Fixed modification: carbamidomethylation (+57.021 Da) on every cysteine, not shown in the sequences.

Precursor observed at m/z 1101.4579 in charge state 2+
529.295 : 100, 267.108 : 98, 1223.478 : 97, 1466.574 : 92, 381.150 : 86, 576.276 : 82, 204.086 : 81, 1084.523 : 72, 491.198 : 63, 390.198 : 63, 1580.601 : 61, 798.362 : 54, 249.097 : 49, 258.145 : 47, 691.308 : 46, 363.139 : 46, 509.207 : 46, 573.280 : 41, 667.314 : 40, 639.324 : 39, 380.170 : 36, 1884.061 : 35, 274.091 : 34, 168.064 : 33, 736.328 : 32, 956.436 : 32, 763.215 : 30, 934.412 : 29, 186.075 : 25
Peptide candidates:
#1 EHNQLNGWSSDENDWNEK (99%)
Theoretical neutral mass: 2200.9046 Da
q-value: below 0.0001
Species: Homo sapiens
Peak labels: 267.108 is b2 | 1223.478 is y10 | 1466.574 is y12 | 381.150 is b3 | 576.276 is y4 | 491.198 is b4-H2O | 390.198 is y3 | 249.097 is b2-H2O | 258.145 is y2-H2O | 691.308 is y5 | 363.139 is b3-H2O | 509.207 is b4 | 736.328 is b6

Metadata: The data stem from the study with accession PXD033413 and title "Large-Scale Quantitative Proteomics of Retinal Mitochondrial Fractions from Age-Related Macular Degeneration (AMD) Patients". The sample was taken from Homo sapiens. Recorded for this sample: material: retinal pigment epithelium, organelle-enriched fraction; clinical group: early AMD (Minnesota Grading System stage 2). Protein digestion was performed with trypsin. The spectra were recorded on Orbitrap Fusion Lumos.